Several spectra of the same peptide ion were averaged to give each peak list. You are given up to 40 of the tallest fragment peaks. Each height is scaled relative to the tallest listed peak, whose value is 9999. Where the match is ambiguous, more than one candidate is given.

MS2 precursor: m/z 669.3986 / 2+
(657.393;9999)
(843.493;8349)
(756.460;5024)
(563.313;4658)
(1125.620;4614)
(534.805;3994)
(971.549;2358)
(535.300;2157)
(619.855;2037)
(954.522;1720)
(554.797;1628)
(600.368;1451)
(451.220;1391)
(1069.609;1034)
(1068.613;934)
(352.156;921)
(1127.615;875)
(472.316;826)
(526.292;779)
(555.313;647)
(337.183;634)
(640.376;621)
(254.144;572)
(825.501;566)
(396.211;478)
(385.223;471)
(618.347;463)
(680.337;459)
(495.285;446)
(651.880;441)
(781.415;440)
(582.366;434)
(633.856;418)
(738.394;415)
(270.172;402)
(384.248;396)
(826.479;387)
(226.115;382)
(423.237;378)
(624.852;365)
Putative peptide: VLGPQSVGQLALR
Est. probability: 99%
Elemental formula: C59H104N18O17
Residues whose order the peaks leave open: L10-R13
Fragment assignments:
ion	m/z
int(PQ)	226.115
y4	472.316
b5	495.285
y10-NH3^2	526.292
y10^2	534.805
y10^2+i	535.300
y11-NH3^2	554.797
y11^2	563.313
y5	600.368
y12^2	619.855
y6	657.393
y7	756.460
y8	843.493
y9-NH3	954.522
y9	971.549
y11	1125.620

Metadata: Organism(s): Zea mays. Peptides were fragmented with CID.